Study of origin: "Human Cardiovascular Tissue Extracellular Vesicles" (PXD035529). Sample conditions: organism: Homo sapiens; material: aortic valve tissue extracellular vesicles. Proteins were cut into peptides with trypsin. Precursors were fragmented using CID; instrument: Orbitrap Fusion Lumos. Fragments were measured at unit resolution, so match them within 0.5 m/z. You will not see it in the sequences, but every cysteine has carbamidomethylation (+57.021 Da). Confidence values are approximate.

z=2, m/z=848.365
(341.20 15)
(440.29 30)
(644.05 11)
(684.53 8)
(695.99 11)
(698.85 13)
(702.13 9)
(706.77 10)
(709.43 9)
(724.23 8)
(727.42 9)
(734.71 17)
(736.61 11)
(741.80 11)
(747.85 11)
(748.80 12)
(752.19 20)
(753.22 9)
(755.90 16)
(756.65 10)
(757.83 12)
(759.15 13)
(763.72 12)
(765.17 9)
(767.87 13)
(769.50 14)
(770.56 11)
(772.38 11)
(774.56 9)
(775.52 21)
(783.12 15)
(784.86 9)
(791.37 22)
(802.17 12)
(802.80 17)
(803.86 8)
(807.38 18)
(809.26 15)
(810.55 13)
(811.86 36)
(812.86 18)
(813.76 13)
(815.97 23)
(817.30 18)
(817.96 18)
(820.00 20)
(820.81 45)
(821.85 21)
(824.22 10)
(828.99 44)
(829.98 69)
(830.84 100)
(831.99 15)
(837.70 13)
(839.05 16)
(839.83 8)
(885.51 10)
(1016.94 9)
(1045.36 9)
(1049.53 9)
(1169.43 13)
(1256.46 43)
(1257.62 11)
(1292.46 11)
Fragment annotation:
y10 1256.46
b4 440.29
b3 341.20
y9 1169.43
b7-NH3 772.38
y10 13C 1257.62
b11 1292.46
b9 1049.53
Peptide call: NILVSDM[Oxidation]EMNEQQE - low; NILVSDMEM[Oxidation]NEQQE - low
The site of the modification is ambiguous.
Source protein: C-type mannose receptor 2 (MRC2, Q9UBG0)
Location: 1466-1479
Taxon: Homo sapiens